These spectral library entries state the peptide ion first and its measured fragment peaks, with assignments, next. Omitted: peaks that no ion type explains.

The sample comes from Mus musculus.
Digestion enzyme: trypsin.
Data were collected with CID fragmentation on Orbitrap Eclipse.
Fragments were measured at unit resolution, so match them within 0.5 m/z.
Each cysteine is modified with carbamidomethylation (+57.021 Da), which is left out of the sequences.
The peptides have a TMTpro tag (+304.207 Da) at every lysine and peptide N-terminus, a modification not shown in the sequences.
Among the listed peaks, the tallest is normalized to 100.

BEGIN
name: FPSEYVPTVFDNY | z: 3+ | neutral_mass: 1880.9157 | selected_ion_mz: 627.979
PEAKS
- 182.11 2.7 (y1)
- 411.29 2.4 (y3)
- 452.50 10.7 (b1)
- 464.85 71.0 (b5²⁺)
- 514.52 100.0 (b6²⁺)
- 558.16 4.0 (y4)
- 765.41 26.2 (b4)
- 766.55 6.2 (b4 isotope)
- 855.49 78.1 (y7)
- 856.49 50.1 (y7 isotope)
- 928.53 24.3 (b5)
- 929.49 14.0 (b5 isotope)
- 954.42 3.5 (y8)
- 1027.71 10.2 (b6)
- 1117.73 3.5 (y9)
END
Reliability: high, 99%

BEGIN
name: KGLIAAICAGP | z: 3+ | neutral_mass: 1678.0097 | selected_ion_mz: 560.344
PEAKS
- 173.05 5.3 (y2)
- 244.18 3.3 (y3)
- 404.32 6.3 (y4)
- 517.39 2.2 (y5)
- 546.41 3.0 (b5²⁺)
- 581.98 5.1 (b6²⁺)
- 638.54 26.2 (b7²⁺)
- 718.59 27.5 (b8²⁺)
- 754.02 61.0 (b9²⁺)
- 782.65 100.0 (b10²⁺)
END
Reliability: high, 99%

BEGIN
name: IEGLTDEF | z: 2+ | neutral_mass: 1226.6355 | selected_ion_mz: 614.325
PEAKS
- 277.14 7.3 (y2-H2O)
- 295.19 7.7 (y2)
- 392.30 8.0 (y3-H2O)
- 418.42 28.3 (b1)
- 493.26 12.8 (y4-H2O)
- 511.28 29.4 (y4)
- 547.47 15.4 (b2)
- 586.38 4.1 (b3-H2O)
- 604.40 10.3 (b3)
- 605.51 41.6 (parent-H2O²⁺)
- 681.47 5.7 (y6)
- 717.72 100.0 (b4)
- 792.52 5.7 (y7-H2O)
- 800.55 6.2 (b5-H2O)
- 810.38 18.1 (y7)
- 818.62 80.0 (b5)
- 819.47 3.1 (b5 isotope)
- 933.67 50.8 (b6)
- 1062.71 50.2 (b7)
END
Reliability: high, 99%